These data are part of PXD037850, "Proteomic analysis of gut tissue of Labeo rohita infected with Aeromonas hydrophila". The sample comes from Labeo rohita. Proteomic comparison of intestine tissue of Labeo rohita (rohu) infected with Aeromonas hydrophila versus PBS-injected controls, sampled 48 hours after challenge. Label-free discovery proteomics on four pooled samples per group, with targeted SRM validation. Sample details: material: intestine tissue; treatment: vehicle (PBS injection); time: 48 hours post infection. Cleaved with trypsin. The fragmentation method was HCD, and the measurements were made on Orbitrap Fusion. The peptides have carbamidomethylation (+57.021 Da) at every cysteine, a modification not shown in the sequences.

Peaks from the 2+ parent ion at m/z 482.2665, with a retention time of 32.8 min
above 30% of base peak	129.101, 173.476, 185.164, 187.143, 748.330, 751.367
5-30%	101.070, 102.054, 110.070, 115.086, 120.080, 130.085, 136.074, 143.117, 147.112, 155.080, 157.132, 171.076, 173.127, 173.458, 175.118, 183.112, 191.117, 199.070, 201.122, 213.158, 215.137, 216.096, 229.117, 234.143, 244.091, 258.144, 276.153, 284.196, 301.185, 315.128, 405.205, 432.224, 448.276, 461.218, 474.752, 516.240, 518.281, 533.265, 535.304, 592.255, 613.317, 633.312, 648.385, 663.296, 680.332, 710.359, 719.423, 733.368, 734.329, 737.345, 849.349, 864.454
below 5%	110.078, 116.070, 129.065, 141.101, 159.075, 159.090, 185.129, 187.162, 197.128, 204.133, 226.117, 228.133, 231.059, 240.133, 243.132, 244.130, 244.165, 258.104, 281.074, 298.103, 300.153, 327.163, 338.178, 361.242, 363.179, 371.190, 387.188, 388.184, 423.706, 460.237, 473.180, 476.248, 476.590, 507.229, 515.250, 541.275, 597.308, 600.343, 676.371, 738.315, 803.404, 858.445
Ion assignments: 147.112 y1; 234.143 y2; 405.205 y4; 533.265 y5; 680.332 y6; 751.367 y7; 864.454 y8; 213.158 b2; 284.196 b3; 129.101 y1-H2O; 130.085 y1-NH3; 388.184 y4-NH3; 515.250 y5-H2O; 516.240 y5-NH3; 185.164 a2; 101.070 Q immonium; 120.080 F immonium
Call: VIAFQGNSK
Match confidence: 99%
Also possible: nothing close
Molecular formula: C43H70N12O13
Monoisotopic mass: 962.5185 Da
Source protein: Pecanex-like protein (ROHU_035655, A0A498LHW1)
Taxon: Labeo rohita
Neutral mass: 962.518 Da
Stretches of unproven order: G6-N7